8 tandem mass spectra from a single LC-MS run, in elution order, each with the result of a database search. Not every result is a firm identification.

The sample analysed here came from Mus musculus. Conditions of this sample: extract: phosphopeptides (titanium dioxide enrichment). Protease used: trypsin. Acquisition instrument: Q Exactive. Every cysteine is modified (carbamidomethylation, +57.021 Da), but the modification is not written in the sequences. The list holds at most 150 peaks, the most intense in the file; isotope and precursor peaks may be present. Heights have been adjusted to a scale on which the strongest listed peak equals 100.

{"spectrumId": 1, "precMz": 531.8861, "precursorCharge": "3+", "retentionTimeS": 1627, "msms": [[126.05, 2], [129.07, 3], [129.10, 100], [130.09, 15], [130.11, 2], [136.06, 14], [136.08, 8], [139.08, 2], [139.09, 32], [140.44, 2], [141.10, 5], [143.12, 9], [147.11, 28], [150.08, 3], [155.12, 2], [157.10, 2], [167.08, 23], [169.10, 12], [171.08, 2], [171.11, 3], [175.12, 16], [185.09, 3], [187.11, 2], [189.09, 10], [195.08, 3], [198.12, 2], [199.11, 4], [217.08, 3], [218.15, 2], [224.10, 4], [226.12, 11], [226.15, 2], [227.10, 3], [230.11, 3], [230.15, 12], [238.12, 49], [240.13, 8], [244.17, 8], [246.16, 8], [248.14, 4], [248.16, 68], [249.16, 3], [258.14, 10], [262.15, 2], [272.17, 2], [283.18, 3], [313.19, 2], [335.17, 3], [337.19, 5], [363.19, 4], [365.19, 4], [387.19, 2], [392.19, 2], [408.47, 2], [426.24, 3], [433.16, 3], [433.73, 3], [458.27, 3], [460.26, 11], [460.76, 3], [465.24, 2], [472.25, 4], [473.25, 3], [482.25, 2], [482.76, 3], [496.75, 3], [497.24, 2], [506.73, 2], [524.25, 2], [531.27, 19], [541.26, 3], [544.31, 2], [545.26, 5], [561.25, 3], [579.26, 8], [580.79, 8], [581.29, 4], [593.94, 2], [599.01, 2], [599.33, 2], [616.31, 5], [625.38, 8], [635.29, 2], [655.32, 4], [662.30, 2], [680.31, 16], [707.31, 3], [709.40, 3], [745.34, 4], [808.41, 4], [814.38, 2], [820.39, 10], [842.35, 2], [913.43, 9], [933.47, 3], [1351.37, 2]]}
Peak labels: y1-H2O = 129.10 | y1-NH3 = 130.09 | y1-H2O 13C = 130.11 | y1 = 147.11 | b2-H3PO4 = 167.08 | y2-H2O = 230.15 | b3-H3PO4 = 238.12 | y2 = 248.16 | y2 13C = 249.16 | int. PSK = 313.19 | b4-H3PO4 = 337.19 | y3 = 363.19 | int. TSED = 433.16 | y9²⁺ = 496.75 | y5-H2O = 561.25 | y5 = 579.26 | y11-H3PO4²⁺ = 580.79 | y11-H3PO4²⁺ 13C = 581.29 | y12-H3PO4²⁺ = 616.31 | y6-H2O = 662.30 | y6 = 680.31 | y7 = 808.41
First choice: S[Phospho]PAVS[Phospho]PSKTSEDTK (confidence 99%)
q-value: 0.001

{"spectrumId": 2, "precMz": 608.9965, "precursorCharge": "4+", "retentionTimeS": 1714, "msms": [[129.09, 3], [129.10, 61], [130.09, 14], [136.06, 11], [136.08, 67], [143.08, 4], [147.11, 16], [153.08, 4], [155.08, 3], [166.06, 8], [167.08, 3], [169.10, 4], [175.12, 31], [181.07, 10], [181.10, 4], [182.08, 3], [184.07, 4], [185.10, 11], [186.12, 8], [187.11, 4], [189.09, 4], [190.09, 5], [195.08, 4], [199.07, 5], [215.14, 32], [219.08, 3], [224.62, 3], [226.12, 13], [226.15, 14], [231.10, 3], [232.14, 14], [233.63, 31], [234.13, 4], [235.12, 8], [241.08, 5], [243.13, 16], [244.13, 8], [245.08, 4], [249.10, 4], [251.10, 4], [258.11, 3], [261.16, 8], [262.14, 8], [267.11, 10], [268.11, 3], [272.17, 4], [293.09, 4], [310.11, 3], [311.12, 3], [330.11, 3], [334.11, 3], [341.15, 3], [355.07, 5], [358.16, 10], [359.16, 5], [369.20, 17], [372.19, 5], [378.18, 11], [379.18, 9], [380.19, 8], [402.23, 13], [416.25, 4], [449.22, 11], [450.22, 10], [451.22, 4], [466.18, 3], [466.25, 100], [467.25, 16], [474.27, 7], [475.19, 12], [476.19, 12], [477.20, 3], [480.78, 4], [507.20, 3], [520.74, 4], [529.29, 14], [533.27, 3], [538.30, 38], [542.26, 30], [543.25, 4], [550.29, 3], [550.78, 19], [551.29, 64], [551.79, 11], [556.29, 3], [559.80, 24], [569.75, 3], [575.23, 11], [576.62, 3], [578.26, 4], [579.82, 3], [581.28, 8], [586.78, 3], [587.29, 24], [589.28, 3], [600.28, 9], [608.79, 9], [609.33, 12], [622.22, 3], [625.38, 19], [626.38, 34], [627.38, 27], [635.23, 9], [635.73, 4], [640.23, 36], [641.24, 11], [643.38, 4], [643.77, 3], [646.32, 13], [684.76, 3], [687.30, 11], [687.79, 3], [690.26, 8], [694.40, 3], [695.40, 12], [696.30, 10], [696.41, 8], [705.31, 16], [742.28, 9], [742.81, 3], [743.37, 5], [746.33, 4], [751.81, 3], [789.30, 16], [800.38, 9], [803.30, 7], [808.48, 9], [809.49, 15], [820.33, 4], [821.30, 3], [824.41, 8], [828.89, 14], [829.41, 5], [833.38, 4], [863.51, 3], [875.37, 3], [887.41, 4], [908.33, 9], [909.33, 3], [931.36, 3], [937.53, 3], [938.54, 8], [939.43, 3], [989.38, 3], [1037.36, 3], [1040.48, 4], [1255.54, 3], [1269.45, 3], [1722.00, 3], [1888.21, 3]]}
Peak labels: Imm-Y = 136.08 | b2-NH3 = 169.10 | y1 = 175.12 | y3²⁺ = 185.10 | b2 = 186.12 | y2 = 232.14 | y4²⁺ = 233.63 | y4²⁺ 13C = 234.13 | int. SMD = 334.11 | int. DKD = 359.16 | y3 = 369.20 | y4-NH3 = 449.22 | b8²⁺ = 466.18 | y4 = 466.25 | y4 13C = 467.25 | b5-H2O = 507.20 | y9²⁺ = 520.74 | b6-H3PO4 = 542.26 | y10-NH3²⁺ = 569.75 | y10²⁺ = 578.26 | y5 = 581.28 | b6-H2O = 622.22 | b6 = 640.23 | b6 13C = 641.24 | y11²⁺ = 643.77 | y12²⁺ = 687.30 | y6 = 696.30 | b7-H3PO4 = 705.31 | y13-H2O²⁺ = 742.81 | y13²⁺ = 751.81 | b7 = 803.30 | b15-H3PO4²⁺ = 820.33 | y7 = 824.41 | b8-H3PO4 = 833.38 | b8 = 931.36 | y8 = 939.43 | y9 = 1040.48
First choice: KGS[Phospho]ATDYQESMDTDKDDPHGR (confidence 80%); alternatively KGSAT[Phospho]DYQESMDTDKDDPHGR (confidence 15%)
The site of the modification is ambiguous.

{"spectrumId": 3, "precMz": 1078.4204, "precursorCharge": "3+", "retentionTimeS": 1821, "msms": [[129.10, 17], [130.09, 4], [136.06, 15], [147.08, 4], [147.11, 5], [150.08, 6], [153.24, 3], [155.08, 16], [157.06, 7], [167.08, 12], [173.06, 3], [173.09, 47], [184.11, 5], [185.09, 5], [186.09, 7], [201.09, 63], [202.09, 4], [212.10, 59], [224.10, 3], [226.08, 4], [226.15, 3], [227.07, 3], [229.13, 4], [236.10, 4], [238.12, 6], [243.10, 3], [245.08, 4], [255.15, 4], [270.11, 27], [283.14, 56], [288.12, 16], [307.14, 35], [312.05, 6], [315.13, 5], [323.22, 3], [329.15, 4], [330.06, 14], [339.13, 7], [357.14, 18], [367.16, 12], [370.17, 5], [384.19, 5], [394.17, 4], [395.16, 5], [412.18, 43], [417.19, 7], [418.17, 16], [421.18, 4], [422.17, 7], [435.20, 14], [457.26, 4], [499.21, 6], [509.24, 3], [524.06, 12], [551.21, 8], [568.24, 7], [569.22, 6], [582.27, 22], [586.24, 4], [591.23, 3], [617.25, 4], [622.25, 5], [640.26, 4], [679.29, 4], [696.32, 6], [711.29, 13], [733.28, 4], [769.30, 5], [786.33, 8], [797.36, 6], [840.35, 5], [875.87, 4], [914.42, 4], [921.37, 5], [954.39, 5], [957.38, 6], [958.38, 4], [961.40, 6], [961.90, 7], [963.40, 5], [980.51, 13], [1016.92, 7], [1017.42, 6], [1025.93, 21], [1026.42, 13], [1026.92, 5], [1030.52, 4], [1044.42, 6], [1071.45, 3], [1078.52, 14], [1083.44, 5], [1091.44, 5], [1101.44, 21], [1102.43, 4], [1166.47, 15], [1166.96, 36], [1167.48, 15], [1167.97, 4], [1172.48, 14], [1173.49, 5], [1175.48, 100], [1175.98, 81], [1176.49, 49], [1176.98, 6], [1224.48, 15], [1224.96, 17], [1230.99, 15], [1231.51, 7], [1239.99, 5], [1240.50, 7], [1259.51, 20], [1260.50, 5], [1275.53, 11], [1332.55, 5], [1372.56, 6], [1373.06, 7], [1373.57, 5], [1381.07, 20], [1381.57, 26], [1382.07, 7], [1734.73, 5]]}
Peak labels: y1-H2O = 129.10 | y1-NH3 = 130.09 | y1 = 147.11 | int. SP-H2O = 167.08 | a2 = 173.09 | int. PN-CO = 184.11 | int. SP = 185.09 | int. NA = 186.09 | b2 = 201.09 | b2 13C = 202.09 | int. PN = 212.10 | int. DE-H2O = 227.07 | int. DE = 245.08 | b3-H2O = 270.11 | int. PNA = 283.14 | b3 = 288.12 | y2 = 307.14 | int. NAE = 315.13 | b4-H2O = 357.14 | int. SPNA = 370.17 | int. PNAE = 412.18 | y3-H2O = 417.19 | y3-NH3 = 418.17 | y3 = 435.20 | int. PNAEP = 509.24 | b6-H2O = 568.24 | b6-NH3 = 569.22 | y4 = 582.27 | b6 = 586.24 | b7-NH3 = 640.26 | y5-NH3 = 679.29 | y5 = 696.32 | b8-NH3 = 769.30 | b8 = 786.33 | y6 = 797.36 | y15-H3PO4²⁺ = 875.87 | y7 = 957.38 | y7 13C = 958.38 | y17-H3PO4²⁺ = 961.40 | y17-H3PO4²⁺ 13C = 961.90 | y18-H3PO4²⁺ = 1025.93 | y18-H3PO4²⁺ 13C = 1026.42 | y18-H3PO4²⁺ 13C2 = 1026.92 | y8 = 1044.42 | y9-H2O = 1083.44 | y9 = 1101.44 | y10 = 1172.48 | y21-H3PO4²⁺ = 1175.48 | y21-H3PO4²⁺ 13C = 1175.98 | y21-H3PO4²⁺ 13C2 = 1176.49 | y21-H3PO4²⁺ 13C3 = 1176.98 | y21²⁺ = 1224.48 | y22-H3PO4²⁺ = 1239.99 | y22-H3PO4²⁺ 13C = 1240.50 | y11 = 1259.51 | y23-H3PO4²⁺ = 1275.53 | y24-H3PO4²⁺ = 1332.55 | y25-H3PO4²⁺ = 1381.07 | y25-H3PO4²⁺ 13C = 1381.57 | y25-H3PO4²⁺ 13C2 = 1382.07
First choice: AESSPNAEPSDEGNS[Phospho]REHSAGSCTNFQCK (confidence 95%)

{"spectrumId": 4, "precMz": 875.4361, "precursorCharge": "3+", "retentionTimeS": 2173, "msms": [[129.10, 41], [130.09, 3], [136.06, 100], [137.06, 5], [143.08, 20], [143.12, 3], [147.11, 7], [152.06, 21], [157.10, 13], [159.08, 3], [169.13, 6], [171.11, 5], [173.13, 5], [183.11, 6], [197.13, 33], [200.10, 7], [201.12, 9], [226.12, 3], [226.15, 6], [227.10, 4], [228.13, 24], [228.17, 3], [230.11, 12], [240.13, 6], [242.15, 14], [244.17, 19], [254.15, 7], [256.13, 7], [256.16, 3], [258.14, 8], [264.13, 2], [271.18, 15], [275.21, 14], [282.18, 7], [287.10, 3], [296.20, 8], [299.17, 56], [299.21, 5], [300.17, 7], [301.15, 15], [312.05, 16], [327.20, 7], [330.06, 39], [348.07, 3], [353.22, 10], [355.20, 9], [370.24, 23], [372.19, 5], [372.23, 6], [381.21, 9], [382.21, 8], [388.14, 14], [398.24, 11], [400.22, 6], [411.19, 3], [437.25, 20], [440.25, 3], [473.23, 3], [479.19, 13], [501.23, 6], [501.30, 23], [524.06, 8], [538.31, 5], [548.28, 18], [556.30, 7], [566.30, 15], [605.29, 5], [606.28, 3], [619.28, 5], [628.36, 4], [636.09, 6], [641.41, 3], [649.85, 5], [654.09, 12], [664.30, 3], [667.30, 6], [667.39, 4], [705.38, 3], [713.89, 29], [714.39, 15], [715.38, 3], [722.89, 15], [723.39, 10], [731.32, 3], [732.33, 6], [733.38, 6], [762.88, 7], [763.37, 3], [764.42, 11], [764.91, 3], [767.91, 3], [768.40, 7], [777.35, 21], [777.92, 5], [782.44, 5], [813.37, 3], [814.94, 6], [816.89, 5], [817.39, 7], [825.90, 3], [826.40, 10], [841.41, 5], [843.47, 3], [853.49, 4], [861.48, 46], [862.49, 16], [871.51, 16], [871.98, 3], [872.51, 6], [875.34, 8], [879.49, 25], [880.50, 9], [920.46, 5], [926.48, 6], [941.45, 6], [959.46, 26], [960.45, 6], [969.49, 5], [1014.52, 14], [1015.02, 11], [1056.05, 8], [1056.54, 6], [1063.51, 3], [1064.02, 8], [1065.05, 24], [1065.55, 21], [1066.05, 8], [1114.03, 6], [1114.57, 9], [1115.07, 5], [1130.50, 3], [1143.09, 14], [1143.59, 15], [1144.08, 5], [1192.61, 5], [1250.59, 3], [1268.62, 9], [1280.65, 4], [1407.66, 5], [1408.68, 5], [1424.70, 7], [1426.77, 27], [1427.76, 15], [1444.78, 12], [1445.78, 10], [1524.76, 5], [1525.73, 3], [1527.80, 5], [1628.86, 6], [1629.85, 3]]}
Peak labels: y1-H2O = 129.10 | y1-NH3 = 130.09 | b2 = 143.08 | y1 = 147.11 | int. AVG = 228.13 | int. GVT-H2O = 240.13 | b3 = 242.15 | int. VGV = 256.16 | int. GVT = 258.14 | a4 = 271.18 | y2 = 275.21 | int. GND = 287.10 | b4 = 299.17 | b4 13C = 300.17 | int. AVGV = 327.20 | int. KEP = 355.20 | a5 = 370.24 | int. NKE = 372.19 | int. TGND = 388.14 | b5 = 398.24 | int. PPNK = 437.25 | y4 = 501.30 | y13-H3PO4²⁺ = 713.89 | y13-H3PO4²⁺ 13C = 714.39 | y13²⁺ = 762.88 | y13²⁺ 13C = 763.37 | y15-H3PO4²⁺ = 814.94 | y8-H3PO4 = 861.48 | y8-H3PO4 13C = 862.49 | y16²⁺ = 920.46 | y8-H2O = 941.45 | y8 = 959.46 | y8 13C = 960.45 | y19-H3PO4²⁺ = 1014.52 | y19-H3PO4²⁺ 13C = 1015.02 | y19²⁺ = 1063.51 | y20-H3PO4²⁺ = 1065.05 | y20-H3PO4²⁺ 13C = 1065.55 | y20-H3PO4²⁺ 13C2 = 1066.05 | y20²⁺ = 1114.03 | y22-H3PO4²⁺ = 1143.09 | y22-H3PO4²⁺ 13C = 1143.59 | y24-NH3²⁺ = 1268.62 | y13-H3PO4 = 1426.77 | y15-H3PO4 = 1628.86 | y15-H3PO4 13C = 1629.85
First choice: AAVGVTGNDITTPPNKEPPPS[Phospho]PEKK (confidence 98%)

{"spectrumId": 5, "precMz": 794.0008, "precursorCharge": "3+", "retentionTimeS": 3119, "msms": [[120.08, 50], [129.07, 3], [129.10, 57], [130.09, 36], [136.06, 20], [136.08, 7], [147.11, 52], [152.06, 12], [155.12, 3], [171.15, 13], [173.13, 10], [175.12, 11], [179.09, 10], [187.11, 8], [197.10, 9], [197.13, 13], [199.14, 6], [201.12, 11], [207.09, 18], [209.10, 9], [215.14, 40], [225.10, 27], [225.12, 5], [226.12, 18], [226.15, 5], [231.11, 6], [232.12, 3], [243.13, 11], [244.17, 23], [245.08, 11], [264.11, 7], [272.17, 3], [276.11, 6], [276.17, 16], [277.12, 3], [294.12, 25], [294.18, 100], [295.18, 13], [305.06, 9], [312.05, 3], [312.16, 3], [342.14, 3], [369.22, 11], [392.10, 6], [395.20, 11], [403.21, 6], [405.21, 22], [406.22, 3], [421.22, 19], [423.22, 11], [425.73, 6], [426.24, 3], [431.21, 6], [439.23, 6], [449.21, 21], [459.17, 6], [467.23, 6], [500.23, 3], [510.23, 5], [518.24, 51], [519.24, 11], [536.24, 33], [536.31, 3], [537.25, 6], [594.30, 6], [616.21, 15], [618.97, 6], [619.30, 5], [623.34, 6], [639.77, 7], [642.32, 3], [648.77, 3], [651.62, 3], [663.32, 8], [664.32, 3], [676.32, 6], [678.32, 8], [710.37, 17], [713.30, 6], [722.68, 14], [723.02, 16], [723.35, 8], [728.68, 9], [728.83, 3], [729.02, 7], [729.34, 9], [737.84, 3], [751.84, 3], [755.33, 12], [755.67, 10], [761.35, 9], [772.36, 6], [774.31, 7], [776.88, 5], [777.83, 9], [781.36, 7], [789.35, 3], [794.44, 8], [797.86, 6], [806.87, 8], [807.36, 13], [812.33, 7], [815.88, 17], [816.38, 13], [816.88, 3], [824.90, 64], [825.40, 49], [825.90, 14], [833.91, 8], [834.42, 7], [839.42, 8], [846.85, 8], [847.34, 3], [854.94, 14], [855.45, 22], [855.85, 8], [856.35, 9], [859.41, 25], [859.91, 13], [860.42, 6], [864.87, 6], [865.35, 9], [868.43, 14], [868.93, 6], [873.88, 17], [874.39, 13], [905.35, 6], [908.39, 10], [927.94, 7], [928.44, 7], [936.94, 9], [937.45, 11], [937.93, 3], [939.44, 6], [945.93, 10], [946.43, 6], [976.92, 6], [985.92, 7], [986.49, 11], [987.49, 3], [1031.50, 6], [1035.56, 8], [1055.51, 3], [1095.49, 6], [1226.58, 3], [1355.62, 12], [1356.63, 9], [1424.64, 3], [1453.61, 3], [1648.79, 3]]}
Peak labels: Imm-F = 120.08 | y1-H2O = 129.10 | y1-NH3 = 130.09 | y1 = 147.11 | a2 = 215.14 | b2-H2O = 225.12 | b2 = 243.13 | y2-H2O = 276.17 | y2 = 294.18 | y2 13C = 295.18 | b3-H2O = 312.16 | int. SHS[Phospho] = 392.10 | y3-H2O = 405.21 | y3-H2O 13C = 406.22 | y3 = 423.22 | a4 = 439.23 | b4-H2O = 449.21 | b4 = 467.23 | b5-H3PO4 = 536.24 | y4 = 536.31 | b5-H3PO4 13C = 537.25 | int. PPREN = 594.30 | b5-H2O = 616.21 | y5 = 623.34 | b11-H3PO4²⁺ = 648.77 | y6 = 710.37 | prec-H3PO4³⁺ = 761.35 | y14-H3PO4²⁺ = 824.90 | y14-H3PO4²⁺ 13C = 825.40 | y7 = 839.42 | y14-H2O²⁺ = 864.87 | y14²⁺ = 873.88 | y14²⁺ 13C = 874.39 | y15-H3PO4²⁺ = 908.39 | y16-H3PO4²⁺ = 976.92 | y8 = 986.49 | y8 13C = 987.49 | y9-H3PO4 = 1055.51 | y14-H3PO4 = 1648.79
First choice: ELSHS[Phospho]PPRENS[Phospho]FESSLEFK (confidence 90%); alternatively ELS[Phospho]HSPPRENS[Phospho]FESSLEFK (confidence 5%)
The site of the modification is ambiguous.

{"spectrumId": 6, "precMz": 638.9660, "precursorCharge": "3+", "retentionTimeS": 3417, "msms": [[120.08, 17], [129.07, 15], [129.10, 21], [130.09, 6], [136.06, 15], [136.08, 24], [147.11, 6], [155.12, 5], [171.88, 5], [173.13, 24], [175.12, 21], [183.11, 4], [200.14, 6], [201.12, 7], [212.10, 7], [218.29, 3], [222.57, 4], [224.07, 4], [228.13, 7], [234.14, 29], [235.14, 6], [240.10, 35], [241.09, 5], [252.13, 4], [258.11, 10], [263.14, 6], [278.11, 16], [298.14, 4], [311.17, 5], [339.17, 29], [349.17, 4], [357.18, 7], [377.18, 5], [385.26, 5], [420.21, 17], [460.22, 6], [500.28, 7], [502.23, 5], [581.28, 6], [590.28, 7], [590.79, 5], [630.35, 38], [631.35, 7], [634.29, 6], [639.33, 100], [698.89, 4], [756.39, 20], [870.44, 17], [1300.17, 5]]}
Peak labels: y1-H2O = 129.10 | y1-NH3 = 130.09 | Imm-Y = 136.08 | y1 = 147.11 | int. IS-CO = 173.13 | int. IS-H2O = 183.11 | int. IS = 201.12 | int. QV = 228.13 | y2 = 234.14 | int. VY-CO = 235.14 | b2-H2O = 240.10 | b2 = 258.11 | int. VY = 263.14 | int. YN = 278.11 | b3-H2O = 339.17 | y3 = 349.17 | b3 = 357.18 | int. VYN = 377.18 | y4 = 420.21 | b4-H2O = 502.23 | y6 = 630.35 | y6 13C = 631.35 | b5 = 634.29 | y8-H3PO4 = 756.39 | y9-H3PO4 = 870.44
First choice: EQVYNISINGS[Phospho]PLADSK (confidence 99%)

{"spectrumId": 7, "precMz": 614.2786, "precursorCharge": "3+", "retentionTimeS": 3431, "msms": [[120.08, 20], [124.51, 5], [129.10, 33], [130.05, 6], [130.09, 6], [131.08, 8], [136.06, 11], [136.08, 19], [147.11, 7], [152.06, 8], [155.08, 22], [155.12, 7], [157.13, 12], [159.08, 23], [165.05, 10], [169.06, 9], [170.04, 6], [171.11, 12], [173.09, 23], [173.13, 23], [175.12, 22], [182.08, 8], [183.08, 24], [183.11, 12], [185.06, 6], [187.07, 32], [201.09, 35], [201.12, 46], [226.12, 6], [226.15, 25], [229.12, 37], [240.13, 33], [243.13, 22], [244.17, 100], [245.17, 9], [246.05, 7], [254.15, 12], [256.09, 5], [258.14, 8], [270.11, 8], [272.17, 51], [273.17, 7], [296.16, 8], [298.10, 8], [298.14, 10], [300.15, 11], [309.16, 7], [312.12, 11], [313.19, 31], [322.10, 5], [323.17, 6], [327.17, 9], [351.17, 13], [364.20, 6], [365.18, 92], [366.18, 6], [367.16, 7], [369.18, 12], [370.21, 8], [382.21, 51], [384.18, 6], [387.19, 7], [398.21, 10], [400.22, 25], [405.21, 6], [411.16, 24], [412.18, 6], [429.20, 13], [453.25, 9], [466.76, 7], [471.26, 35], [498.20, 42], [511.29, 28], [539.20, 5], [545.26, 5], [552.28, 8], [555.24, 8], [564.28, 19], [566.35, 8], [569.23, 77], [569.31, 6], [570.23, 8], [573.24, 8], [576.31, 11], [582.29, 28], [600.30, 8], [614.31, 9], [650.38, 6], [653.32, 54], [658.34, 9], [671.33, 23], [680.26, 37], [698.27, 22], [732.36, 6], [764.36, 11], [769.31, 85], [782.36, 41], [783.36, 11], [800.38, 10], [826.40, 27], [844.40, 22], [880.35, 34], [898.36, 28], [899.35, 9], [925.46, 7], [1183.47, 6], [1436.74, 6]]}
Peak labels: y1-H2O = 129.10 | y1-NH3 = 130.09 | a2 = 131.08 | y1 = 147.11 | b2 = 159.08 | y2-H2O = 226.15 | int. SLG-H2O = 240.13 | y2 = 244.17 | y2 13C = 245.17 | b3-H2O = 254.15 | int. SLG = 258.14 | int. LEG = 300.15 | y3-H3PO4 = 313.19 | b5-H2O = 398.21 | y4-H3PO4 = 400.22 | y3 = 411.16 | int. LEGE = 429.20 | y5-H3PO4 = 471.26 | y4 = 498.20 | b6-H2O = 511.29 | y5 = 569.23 | y5 13C = 570.23 | y6-H3PO4 = 600.30 | b7 = 658.34 | y7-H3PO4 = 671.33 | y6-H2O = 680.26 | y6 = 698.27 | y7 = 769.31 | y8-H3PO4 = 800.38 | b9-H2O = 826.40 | b9 = 844.40 | y8-H2O = 880.35 | y8 = 898.36 | b10-H2O = 925.46 | y11 = 1183.47
First choice: ASLGSLEGEVEAEASS[Phospho]PK (confidence 99%)
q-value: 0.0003

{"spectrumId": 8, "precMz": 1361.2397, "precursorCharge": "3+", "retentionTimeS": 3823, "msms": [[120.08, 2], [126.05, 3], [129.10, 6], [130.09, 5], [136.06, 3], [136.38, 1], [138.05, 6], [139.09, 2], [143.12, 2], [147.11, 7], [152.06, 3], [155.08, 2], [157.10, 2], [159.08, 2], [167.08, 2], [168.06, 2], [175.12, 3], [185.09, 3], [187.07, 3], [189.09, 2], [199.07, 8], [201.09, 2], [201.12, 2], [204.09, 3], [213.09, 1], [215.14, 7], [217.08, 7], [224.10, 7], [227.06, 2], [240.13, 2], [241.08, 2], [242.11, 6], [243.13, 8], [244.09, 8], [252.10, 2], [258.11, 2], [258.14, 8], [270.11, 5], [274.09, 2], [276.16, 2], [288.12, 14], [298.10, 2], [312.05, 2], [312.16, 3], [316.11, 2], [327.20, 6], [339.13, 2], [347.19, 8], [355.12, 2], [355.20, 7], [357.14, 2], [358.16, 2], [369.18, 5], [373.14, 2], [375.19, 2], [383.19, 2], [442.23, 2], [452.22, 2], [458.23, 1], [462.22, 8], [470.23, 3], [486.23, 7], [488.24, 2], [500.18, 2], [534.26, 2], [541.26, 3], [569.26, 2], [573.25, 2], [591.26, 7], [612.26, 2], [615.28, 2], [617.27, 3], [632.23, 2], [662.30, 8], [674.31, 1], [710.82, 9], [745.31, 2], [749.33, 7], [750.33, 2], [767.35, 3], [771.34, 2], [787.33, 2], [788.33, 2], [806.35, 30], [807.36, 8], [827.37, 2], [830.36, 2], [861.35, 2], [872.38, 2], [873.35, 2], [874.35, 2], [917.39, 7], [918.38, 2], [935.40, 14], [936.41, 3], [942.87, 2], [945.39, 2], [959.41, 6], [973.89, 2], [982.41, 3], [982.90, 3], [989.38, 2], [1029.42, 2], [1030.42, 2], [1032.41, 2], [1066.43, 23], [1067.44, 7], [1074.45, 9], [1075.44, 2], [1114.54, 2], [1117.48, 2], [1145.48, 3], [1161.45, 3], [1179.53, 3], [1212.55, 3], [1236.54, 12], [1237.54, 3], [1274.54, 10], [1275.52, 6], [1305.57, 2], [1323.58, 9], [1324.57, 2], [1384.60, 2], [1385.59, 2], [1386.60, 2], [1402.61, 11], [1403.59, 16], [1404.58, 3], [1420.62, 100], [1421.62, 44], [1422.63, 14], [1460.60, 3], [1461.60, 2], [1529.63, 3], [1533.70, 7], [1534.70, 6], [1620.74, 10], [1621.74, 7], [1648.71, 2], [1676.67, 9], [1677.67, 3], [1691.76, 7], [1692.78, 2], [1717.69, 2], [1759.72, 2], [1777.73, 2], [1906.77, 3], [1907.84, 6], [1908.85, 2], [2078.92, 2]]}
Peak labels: Imm-F = 120.08 | y1-H2O = 129.10 | y1-NH3 = 130.09 | y1 = 147.11 | int. PS-CO = 157.10 | int. AS = 159.08 | int. PS-H2O = 167.08 | int. PS = 185.09 | int. EG = 187.07 | int. SE-CO = 189.09 | int. SE-H2O = 199.07 | int. EA = 201.09 | int. LS = 201.12 | a2 = 215.14 | int. SE = 217.08 | int. PSG-H2O = 224.10 | int. PSG = 242.11 | b2 = 243.13 | int. DQ = 244.09 | int. QE = 258.11 | y2-H2O = 258.14 | int. TEG-H2O = 270.11 | y2 = 276.16 | int. TEG = 288.12 | int. EEG-H2O = 298.10 | int. EEG = 316.11 | y3 = 347.19 | int. EDQ-H2O = 355.12 | int. LPSG = 355.20 | b3 = 358.16 | int. EDQ = 373.14 | y4 = 462.22 | b9²⁺ = 573.25 | y5 = 591.26 | int. PSGLME = 615.28 | b5 = 617.27 | y6 = 662.30 | y14²⁺ = 710.82 | b6 = 745.31 | y7 = 749.33 | y7 13C = 750.33 | y15²⁺ = 767.35 | y8-H2O = 788.33 | y8 = 806.35 | y8 13C = 807.36 | b7 = 874.35 | y9-H2O = 917.39 | y9-NH3 = 918.38 | y9 = 935.40 | y9 13C = 936.41 | b17-H3PO4²⁺ = 982.41 | b8 = 989.38 | y10 = 1066.43 | y10 13C = 1067.44 | b9 = 1145.48 | y11 = 1179.53 | y12 = 1236.54 | y12 13C = 1237.54 | b10 = 1274.54 | y13-H2O = 1305.57 | y13 = 1323.58 | y14-H2O = 1402.61 | b11 = 1403.59 | y14 = 1420.62 | y14 13C = 1421.62 | y14 13C2 = 1422.63 | b12 = 1460.60 | b12 13C = 1461.60 | b13-H3PO4 = 1529.63 | y15 = 1533.70 | y15 13C = 1534.70 | y16 = 1620.74 | y16 13C = 1621.74 | b14-H3PO4 = 1676.67 | b14-H3PO4 13C = 1677.67 | y17 = 1691.76 | b15-H3PO4 = 1777.73 | b16-H3PO4 = 1906.77 | y19 = 1907.84 | y19 13C = 1908.85
First choice: LEDQMQEDREEGS[Phospho]FTEGLSEASLPSGLMEGSAEDAEK (confidence 85%); alternatively LEDQMQEDREEGSFT[Phospho]EGLSEASLPSGLMEGSAEDAEK (confidence 10%)
The site of the modification is ambiguous.
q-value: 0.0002